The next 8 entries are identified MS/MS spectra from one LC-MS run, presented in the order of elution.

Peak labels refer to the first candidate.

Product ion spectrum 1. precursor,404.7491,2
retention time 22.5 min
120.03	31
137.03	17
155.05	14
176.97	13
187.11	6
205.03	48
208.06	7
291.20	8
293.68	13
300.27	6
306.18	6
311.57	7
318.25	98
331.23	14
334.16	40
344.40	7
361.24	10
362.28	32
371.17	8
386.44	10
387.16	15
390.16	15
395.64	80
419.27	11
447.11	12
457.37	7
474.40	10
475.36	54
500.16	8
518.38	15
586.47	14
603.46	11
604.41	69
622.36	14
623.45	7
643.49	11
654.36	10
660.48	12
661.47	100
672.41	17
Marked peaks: 155.05 is y1 +K[Label:13C(6)15N(2)], 291.20 is y2 +K[Label:13C(6)15N(2)], 362.28 is y3 +A, 475.36 is y4 +I, 604.41 is y5 +E, 661.47 is y6 +G, 331.23 is y6²⁺, 205.03 is b2 +FG, 334.16 is b3 +E, 447.11 is b4 +I, 518.38 is b5 +A, 654.36 is b6 +K[Label:13C(6)15N(2)], 137.03 is y1-H2O, 344.40 is y3-H2O, 457.37 is y4-H2O, 187.11 is b2-H2O, 500.16 is b5-H2O, 176.97 is a2, 306.18 is a3, 419.27 is a4, 395.64 is parent-H2O²⁺
Proposed sequence: FGEIAK[Label:13C(6)15N(2)]K[Label:13C(6)15N(2)], confident, 99%
Mods: a heavy SILAC label on K6 and a heavy SILAC label on K7
Chemical formula: C25[13C]12H61N5[15N]4O10
Theoretical neutral mass: 807.4825 Da

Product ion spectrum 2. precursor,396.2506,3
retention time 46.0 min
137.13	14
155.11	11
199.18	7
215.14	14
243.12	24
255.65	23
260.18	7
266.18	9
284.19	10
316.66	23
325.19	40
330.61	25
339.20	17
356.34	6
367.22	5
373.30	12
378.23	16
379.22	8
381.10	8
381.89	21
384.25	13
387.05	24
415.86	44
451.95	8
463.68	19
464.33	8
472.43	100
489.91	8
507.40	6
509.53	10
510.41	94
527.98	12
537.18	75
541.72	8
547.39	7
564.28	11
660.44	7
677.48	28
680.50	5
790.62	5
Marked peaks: 155.11 is y1 +K[Label:13C(6)15N(2)], 284.19 is y2 +E, 199.18 is y3²⁺ +I, 510.41 is y4 +I, 255.65 is y4²⁺, 680.50 is y6 +GL, 537.18 is y9²⁺ +K[Label:13C(6)15N(2)]EQ, 507.40 is b4, 564.28 is b5 +G, 677.48 is b6 +L, 339.20 is b6²⁺, 790.62 is b7 +I, 137.13 is y1-H2O, 266.18 is y2-H2O, 547.39 is b5-NH3, 660.44 is b6-NH3, 387.05 is b7-H2O²⁺
Proposed sequence: LK[Label:13C(6)15N(2)]EQGLIIEK[Label:13C(6)15N(2)], confident, 98%
Mods: a heavy SILAC label on K2 and a heavy SILAC label on K10
Chemical formula: C41[13C]12H95N9[15N]4O16
Theoretical neutral mass: 1185.7304 Da

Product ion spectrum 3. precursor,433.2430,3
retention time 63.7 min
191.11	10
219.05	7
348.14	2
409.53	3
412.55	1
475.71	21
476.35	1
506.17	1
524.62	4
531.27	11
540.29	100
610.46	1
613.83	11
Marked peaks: 610.46 is y5, 475.71 is y8²⁺ +GFK[Label:13C(6)15N(2)], 540.29 is y9²⁺ +E, 613.83 is y10²⁺ +F, 409.53 is y10³⁺, 219.05 is b2 +AF, 348.14 is b3 +E, 531.27 is y9-H2O²⁺, 191.11 is a2
Proposed sequence: AFEGFK[Label:13C(6)15N(2)]VEQVK[Label:13C(6)15N(2)], fairly confident, 90%
Mods: a heavy SILAC label on K6 and a heavy SILAC label on K11
Chemical formula: C48[13C]12H92N10[15N]4O17
Theoretical neutral mass: 1296.7049 Da

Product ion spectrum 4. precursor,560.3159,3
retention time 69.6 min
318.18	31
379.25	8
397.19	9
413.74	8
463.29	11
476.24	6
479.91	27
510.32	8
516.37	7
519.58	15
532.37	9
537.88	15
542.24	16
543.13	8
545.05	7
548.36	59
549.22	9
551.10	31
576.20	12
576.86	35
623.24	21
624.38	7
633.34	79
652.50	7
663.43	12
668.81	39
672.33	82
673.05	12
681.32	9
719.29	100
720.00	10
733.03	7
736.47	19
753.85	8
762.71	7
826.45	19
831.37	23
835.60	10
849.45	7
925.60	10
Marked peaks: 318.18 is y2 +YK[Label:13C(6)15N(2)], 826.45 is y6, 413.74 is y6²⁺, 925.60 is y7 +V, 463.29 is y7²⁺, 576.86 is y9²⁺ +NI, 633.34 is y10²⁺ +L, 668.81 is y11²⁺ +A, 719.29 is y12²⁺ +T, 681.32 is b12²⁺, 397.19 is b4-NH3, 510.32 is b5-NH3, 623.24 is b6-H2O, 736.47 is b7-H2O, 835.60 is b8-H2O, 672.33 is b12-H2O²⁺, 753.85 is b13-H2O²⁺
Proposed sequence: QITALNIVNEK[Label:13C(6)15N(2)]EYK[Label:13C(6)15N(2)], confident, 99%
Mods: a heavy SILAC label on K11 and a heavy SILAC label on K14
Chemical formula: C62[13C]12H123N15[15N]4O24
Theoretical neutral mass: 1677.9272 Da

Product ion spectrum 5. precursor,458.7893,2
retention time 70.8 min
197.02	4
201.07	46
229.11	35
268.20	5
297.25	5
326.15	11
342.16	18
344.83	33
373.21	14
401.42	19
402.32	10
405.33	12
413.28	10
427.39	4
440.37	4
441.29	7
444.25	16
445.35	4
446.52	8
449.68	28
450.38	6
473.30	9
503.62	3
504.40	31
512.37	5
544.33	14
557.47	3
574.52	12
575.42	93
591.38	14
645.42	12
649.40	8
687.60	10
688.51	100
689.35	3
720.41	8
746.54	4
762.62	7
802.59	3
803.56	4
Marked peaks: 268.20 is y2 +LK[Label:13C(6)15N(2)], 405.33 is y3 +H, 504.40 is y4 +V, 575.42 is y5 +A, 688.51 is y6 +L, 344.83 is y6²⁺, 401.42 is y7²⁺ +L, 229.11 is b2 +DL, 342.16 is b3 +L, 413.28 is b4 +A, 512.37 is b5 +V, 649.40 is b6 +H, 762.62 is b7 +L, 557.47 is y5-H2O, 201.07 is a2, 449.68 is parent-H2O²⁺, 689.35 is y6 iso1
Proposed sequence: DLLAVHLK[Label:13C(6)15N(2)], confident, 99%
Mods: a heavy SILAC label on K8
Chemical formula: C36[13C]6H73N9[15N]2O11
Theoretical neutral mass: 915.5633 Da

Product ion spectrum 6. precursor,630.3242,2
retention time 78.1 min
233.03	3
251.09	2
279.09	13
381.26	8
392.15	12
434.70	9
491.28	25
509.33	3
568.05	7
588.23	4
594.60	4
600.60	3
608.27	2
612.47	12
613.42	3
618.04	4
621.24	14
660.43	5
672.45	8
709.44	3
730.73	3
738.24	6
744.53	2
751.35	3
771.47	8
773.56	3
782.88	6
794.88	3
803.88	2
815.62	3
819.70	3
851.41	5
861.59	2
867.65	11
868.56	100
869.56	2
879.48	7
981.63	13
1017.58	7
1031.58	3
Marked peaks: 381.26 is y3 +PEK[Label:13C(6)15N(2)], 509.33 is y4 +Q, 672.45 is y5 +Y, 771.47 is y6 +V, 868.56 is y7 +P, 434.70 is y7²⁺, 981.63 is y8 +L, 279.09 is b2 +YD, 392.15 is b3 +L, 588.23 is b5 +PV, 751.35 is b6 +Y, 879.48 is b7 +Q, 861.59 is b7-H2O, 251.09 is a2, 491.28 is y4-H2O or y8²⁺, 621.24 is parent-H2O²⁺, 869.56 is y7 iso1
Proposed sequence: YDLPVYQPEK[Label:13C(6)15N(2)], confident, 99%
Mods: a heavy SILAC label on K10
Chemical formula: C53[13C]6H86N10[15N]2O18
Theoretical neutral mass: 1258.6325 Da

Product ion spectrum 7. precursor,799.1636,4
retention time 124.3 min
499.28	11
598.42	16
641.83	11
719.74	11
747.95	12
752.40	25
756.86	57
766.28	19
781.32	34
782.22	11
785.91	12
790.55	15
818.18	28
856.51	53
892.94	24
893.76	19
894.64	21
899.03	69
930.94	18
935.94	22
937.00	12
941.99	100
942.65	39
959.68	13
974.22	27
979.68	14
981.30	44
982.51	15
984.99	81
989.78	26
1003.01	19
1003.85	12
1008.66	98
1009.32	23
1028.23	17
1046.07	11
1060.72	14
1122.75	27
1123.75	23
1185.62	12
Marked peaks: 499.28 is y4, 894.64 is y15²⁺, 1028.23 is y17²⁺ +MK[Label:13C(6)15N(2)], 766.28 is y19³⁺ +QL, 856.51 is y22³⁺ +NGV, 899.03 is y23³⁺ +Q, 941.99 is y24³⁺ +E, 984.99 is y25³⁺ +E, 1008.66 is y26³⁺ +A, 752.40 is b14²⁺, 781.32 is b8-H2O, 782.22 is b8-H2O iso1
Proposed sequence: GLAEEQNGVQLMK[Label:13C(6)15N(2)]PIDNLDNLLDR[Label:13C(6)15N(4)]ANER[Label:13C(6)15N(4)], confident, 99%
Mods: a heavy SILAC label on K13, a heavy SILAC label on R24 and a heavy SILAC label on R28
Chemical formula: C114[13C]18H221N31[15N]10O47S
Theoretical neutral mass: 3192.6192 Da

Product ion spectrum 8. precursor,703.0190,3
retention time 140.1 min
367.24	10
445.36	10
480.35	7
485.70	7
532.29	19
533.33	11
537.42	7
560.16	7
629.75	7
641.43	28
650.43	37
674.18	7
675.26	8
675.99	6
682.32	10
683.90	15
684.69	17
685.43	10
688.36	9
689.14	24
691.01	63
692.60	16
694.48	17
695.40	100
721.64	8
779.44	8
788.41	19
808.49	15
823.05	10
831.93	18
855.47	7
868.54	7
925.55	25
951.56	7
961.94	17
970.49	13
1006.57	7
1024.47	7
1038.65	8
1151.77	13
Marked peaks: 445.36 is y3 +FLR[Label:13C(6)15N(4)], 532.29 is y4 +S, 695.40 is y5 +Y, 808.49 is y6 +I, 1024.47 is y8 +DT, 970.49 is b8, 485.70 is b8²⁺, 650.43 is b11²⁺ +LDT, 788.41 is b13²⁺ +IY, 831.93 is b14²⁺ +S, 961.94 is b16²⁺ +FL, 1006.57 is y8-H2O, 641.43 is b11-H2O²⁺, 823.05 is b14-H2O²⁺, 682.32 is a6
Proposed sequence: EHNLDTPYLDTIYSFLR[Label:13C(6)15N(4)], fairly confident, 90%
Mods: a heavy SILAC label on R17
Chemical formula: C90[13C]6H141N19[15N]4O30
Theoretical neutral mass: 2106.0297 Da

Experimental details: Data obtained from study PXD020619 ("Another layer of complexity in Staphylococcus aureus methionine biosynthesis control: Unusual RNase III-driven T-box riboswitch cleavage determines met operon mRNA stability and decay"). Biological source: Staphylococcus aureus subsp. aureus str. Newman. The proteins were cleaved with trypsin. Fragmentation used: CID. Fragment masses are of low resolution, good to about 0.5 m/z.